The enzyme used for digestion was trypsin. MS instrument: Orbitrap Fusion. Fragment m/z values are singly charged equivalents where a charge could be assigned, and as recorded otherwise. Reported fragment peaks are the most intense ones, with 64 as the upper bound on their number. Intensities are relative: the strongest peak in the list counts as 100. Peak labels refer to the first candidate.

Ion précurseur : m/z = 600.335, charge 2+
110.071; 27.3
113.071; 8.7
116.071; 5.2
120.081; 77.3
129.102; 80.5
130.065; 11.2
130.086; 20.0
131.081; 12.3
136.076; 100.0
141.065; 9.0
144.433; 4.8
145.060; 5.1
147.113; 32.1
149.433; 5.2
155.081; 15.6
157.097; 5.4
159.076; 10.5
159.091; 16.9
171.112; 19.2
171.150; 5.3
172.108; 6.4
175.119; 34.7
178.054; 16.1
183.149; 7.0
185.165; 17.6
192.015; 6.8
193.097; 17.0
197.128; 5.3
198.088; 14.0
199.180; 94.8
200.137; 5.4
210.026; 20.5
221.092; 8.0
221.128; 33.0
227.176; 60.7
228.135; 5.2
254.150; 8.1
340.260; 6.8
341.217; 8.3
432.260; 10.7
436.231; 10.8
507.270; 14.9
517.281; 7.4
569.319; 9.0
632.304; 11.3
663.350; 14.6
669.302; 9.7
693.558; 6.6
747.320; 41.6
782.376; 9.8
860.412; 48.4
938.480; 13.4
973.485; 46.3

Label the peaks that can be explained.
| m/z | ion |
|---|---|
| 175.119 | y1 |
| 199.180 | a2 |
| 227.176 | b2 |
| 340.260 | b3 |
| 517.281 | y4 |
| 632.304 | y5 |
| 747.320 | y6 |
| 860.412 | y7 |
| 973.485 | y8 |

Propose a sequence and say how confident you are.
LLLIDDNLDR (0.99)

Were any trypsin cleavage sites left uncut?
No.